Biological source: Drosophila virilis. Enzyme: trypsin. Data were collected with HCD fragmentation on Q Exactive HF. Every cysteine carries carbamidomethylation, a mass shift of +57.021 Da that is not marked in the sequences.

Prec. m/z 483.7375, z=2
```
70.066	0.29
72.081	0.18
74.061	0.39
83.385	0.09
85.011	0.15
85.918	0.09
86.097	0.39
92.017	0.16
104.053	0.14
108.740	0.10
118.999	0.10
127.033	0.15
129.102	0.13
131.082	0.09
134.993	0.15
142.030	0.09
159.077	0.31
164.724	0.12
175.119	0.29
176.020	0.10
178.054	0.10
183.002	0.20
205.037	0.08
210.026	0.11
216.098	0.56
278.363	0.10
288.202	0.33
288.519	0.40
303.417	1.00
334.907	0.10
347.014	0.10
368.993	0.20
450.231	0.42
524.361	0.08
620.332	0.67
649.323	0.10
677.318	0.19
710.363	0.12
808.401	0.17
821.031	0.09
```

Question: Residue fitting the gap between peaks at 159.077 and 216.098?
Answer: The observed gap, 57.021, agrees with the residue mass of glycine (G), 57.021.

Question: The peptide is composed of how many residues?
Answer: Number of residues: 10.

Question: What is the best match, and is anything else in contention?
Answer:
- TGGMGLSSTR: 0.98

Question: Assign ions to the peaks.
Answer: 74.061 a1, 86.097 Imm-L/I, 104.053 Imm-M, 131.082 a2, 159.077 b2, 175.119 y1, 216.098 b3, 450.231 y4, 620.332 y6, 808.401 y8

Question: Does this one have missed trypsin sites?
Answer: The peptide contains none.